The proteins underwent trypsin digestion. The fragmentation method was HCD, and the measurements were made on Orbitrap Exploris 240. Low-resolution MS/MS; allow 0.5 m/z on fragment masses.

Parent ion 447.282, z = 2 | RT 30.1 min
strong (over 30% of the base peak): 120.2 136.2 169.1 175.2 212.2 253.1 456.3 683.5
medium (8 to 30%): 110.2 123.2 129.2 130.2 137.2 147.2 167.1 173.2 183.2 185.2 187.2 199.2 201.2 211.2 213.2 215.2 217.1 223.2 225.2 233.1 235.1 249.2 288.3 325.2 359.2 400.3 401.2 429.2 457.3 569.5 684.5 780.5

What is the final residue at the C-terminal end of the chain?
It is arginine (R).

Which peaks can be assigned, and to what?
175.2: y(1); 288.3: y(2); 359.2: y(3); 456.3: y(4); 569.5: y(5); 683.5: y(6); 780.5: y(7); 211.2: b(2); 325.2: b(3); 183.2: a(2); 457.3: y(4) isotope; 684.5: y(6) isotope

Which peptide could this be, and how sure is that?
* LPNLPAIR	99%

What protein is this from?
TEP1-F (LOC408926, A0A7M7GV35), residues 284 to 291.